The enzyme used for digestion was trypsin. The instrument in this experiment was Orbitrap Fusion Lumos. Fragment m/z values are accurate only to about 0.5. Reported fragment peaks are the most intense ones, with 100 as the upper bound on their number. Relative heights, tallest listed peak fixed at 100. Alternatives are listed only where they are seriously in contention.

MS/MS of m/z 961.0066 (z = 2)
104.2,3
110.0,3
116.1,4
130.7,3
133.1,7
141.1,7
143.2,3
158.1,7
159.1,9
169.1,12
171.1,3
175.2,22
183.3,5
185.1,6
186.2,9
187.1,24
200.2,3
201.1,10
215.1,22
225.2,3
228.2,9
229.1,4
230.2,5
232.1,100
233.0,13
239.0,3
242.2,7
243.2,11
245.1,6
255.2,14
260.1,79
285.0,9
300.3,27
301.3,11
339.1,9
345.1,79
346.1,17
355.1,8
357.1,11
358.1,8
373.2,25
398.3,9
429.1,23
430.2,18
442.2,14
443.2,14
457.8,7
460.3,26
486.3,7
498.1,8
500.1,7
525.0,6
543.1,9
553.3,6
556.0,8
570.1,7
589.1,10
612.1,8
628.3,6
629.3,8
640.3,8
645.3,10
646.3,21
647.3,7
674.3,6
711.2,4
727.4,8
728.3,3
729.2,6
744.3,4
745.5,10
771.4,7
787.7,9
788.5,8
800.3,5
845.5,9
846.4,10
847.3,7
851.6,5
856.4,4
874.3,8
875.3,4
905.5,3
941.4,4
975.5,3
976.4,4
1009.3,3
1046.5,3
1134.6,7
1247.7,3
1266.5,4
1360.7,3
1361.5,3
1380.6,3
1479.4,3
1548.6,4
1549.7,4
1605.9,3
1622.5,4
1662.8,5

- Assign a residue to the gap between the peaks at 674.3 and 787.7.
  The gap amounts to 113.4; the matching residue is leucine or isoleucine (L/I) at residue mass 113.1.

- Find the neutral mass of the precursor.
  In daltons, 1919.999, from (m/z − 1.00728) × 2.

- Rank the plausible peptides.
  C[Carbamidomethyl]VISTNISATSLTIDGIR
Confidence in the match: 0.99

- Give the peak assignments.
  133.1: a1
158.1: y1-NH3
175.2: y1
232.1: a2
242.2: b2-H2O
260.1: b2
345.1: a3 or y3
355.1: b3-H2O
373.2: b3
442.2: b4-H2O
443.2: y4-NH3 or b4-NH3
460.3: y4 or b4
543.1: b5-H2O
674.3: y6
771.4: b7-NH3
787.7: y7
788.5: b7
975.5: y9
1046.5: y10
1134.6: b11
1247.7: b12
1360.7: y13
1361.5: y13 isotope
1605.9: a16

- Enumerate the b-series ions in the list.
  b2, b3, b7, b11 and b12.

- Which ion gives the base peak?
  Assignment for m/z 232.1: a2, i.e. the first 2 residues (CV), charge 1+, minus CO.

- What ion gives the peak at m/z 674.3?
  m/z: 674.3 | Ion: y6 | Description: the last 6 residues (TIDGIR), charge 1+

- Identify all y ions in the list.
  y1, y6, y7, y9, y10 and y13.